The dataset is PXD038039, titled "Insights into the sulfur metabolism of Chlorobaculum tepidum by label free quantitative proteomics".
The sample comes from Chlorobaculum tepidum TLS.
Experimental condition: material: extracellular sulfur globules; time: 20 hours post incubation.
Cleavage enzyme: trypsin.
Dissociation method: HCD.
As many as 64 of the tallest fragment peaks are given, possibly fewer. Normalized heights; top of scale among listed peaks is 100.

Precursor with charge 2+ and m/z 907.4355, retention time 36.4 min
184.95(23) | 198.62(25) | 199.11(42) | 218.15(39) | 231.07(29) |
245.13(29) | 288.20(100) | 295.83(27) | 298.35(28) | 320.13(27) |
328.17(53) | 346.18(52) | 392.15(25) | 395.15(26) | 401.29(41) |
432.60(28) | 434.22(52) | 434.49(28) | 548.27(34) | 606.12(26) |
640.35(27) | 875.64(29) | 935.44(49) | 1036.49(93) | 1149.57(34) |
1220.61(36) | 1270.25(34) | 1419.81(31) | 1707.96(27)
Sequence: TPFTM(ox)ALTSTGAANSEAK (confidence 99%)
Modified residues: oxidation on M5 | Formula: C76H124N20O29S | Calculated monoisotopic mass: 1812.8564 Da | Precursor error: +0.0 ppm | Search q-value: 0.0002 | Protein: Molybdenum ABC transporter, periplasmic molybdenum-binding protein (modA-2, Q8KC81) | Taxon: Chlorobaculum tepidum | Observed mass: 1812.856 Da | Residues the ladder does not order: T1-P2, T4-M5, S9-A13, S15-E16, A17-K18
Peak labels:
184.95(23) <?> | 198.62(25) <?> | 199.11(42) <b2> | 218.15(39) <y2> | 231.07(29) <?> |
245.13(29) <int(PF)> | 288.20(100) <?> | 295.83(27) <?> | 298.35(28) <?> | 320.13(27) <int(TM(ox)A)> |
328.17(53) <b3-H2O> | 346.18(52) <b3> | 392.15(25) <?> | 395.15(26) <?> | 401.29(41) <?> |
432.60(28) <?> | 434.22(52) <y4> | 434.49(28) <?> | 548.27(34) <y5> | 606.12(26) <?> |
640.35(27) <?> | 875.64(29) <?> | 935.44(49) <y10> | 1036.49(93) <y11> | 1149.57(34) <y12> |
1220.61(36) <y13> | 1270.25(34) <?> | 1419.81(31) <?> | 1707.96(27) <?>